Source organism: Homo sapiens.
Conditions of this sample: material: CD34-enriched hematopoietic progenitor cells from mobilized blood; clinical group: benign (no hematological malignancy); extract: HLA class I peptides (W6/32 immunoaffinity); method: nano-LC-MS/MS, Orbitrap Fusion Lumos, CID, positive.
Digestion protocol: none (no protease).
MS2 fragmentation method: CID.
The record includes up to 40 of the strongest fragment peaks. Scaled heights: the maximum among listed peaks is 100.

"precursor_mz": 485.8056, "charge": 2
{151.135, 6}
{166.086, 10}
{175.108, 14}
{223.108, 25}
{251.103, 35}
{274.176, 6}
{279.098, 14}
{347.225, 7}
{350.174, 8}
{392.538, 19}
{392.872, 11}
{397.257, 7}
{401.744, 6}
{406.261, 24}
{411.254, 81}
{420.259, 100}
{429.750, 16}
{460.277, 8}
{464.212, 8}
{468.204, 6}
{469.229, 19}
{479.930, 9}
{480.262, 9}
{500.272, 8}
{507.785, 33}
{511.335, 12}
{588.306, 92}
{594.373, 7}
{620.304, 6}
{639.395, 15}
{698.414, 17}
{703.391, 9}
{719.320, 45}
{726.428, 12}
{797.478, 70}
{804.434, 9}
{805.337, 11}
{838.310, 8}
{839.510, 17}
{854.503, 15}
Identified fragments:
* 460.277 = y4
* 511.335 = b5
* 639.395 = b6 +Q
* 726.428 = b7 +S
* 839.510 = b8 +L
* 420.259 = b8++
* 411.254 = b8-H2O++
Match: ARALVQSLL
P(correct): 0.99
Calculated mass: 969.5971 Da | Share of listed intensity explained: 29% | Bonds covered: 4 of 8 | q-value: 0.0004 | Protein: ADP-ribosylhydrolase ARH3 (ADPRS, Q9NX46) | Residues the ladder does not order: A1-V5
Likely interfering peptide: KILEDVVGV, charge 2, m/z 486.29; its peaks: y2 175.108, y3 274.176, b6 698.414, b7 797.478, b8 854.503